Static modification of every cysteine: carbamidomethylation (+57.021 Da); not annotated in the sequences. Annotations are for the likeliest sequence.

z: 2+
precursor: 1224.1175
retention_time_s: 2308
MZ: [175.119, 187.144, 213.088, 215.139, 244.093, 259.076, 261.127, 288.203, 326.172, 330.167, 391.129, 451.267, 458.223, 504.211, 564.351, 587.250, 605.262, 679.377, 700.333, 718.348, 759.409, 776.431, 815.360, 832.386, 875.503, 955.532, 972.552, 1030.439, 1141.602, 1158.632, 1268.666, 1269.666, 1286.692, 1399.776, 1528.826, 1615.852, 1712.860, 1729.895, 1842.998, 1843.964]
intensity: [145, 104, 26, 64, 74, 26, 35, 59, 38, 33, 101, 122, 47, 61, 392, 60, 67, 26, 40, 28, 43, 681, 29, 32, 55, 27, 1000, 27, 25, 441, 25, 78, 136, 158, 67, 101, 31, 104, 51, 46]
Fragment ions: y(1) +R (175.119), y(2) +L (288.203), y(3) +Y (451.267), y(4) +I (564.351), y(5) +D (679.377), y(6) +P (776.431), y(7) +V (875.503), y(8) +P (972.552), y(9) +W (1158.632), y(10) +Q (1286.692), y(11) +L (1399.776), y(12) +E (1528.826), y(13) +S (1615.852), y(14) +N (1729.895), b(2) +TI (215.139), b(3) +D (330.167), b(4) +Q (458.223), b(5) +M(ox) (605.262), b(6) +L (718.348), b(7) +N (832.386), y(6)-NH3 (759.409), y(8)-NH3 (955.532), y(9)-NH3 (1141.602), y(10)-NH3 (1269.666), y(14)-NH3 (1712.860), b(5)-H2O (587.250), b(6)-H2O (700.333), b(7)-NH3 (815.360), a(2) (187.144), PD internal (213.088), DQ internal (244.093), M(ox)L internal (261.127), PDI internal (326.172), DQM(ox) internal (391.129), IDQM(ox) internal (504.211)
Call: TIDQM(ox)LNSELQWPVPDIYLR
Match confidence: almost certain, 99%
Theoretical neutral mass: 2446.2202 Da | Precursor mass error: +0.1 ppm | Matched intensity: 96% | Cleavages seen: 18 of 19 | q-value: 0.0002 | Protein: Apolipoprotein B-100 (APOB, P04114) | Residues: 2675-2694 | Organism: Homo sapiens | Precursor neutral mass: 2446.220 Da | Stretches of unproven order: T1-I2

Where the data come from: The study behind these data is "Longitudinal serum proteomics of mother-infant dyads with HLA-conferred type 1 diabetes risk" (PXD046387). Sampled organism(s): Homo sapiens. Sample details: material: serum; clinical group: HLA-conferred type 1 diabetes risk; time: time of delivery. Enzyme used for proteolysis: trypsin. Fragmentation was carried out by HCD, with Q Exactive HF as the instrument.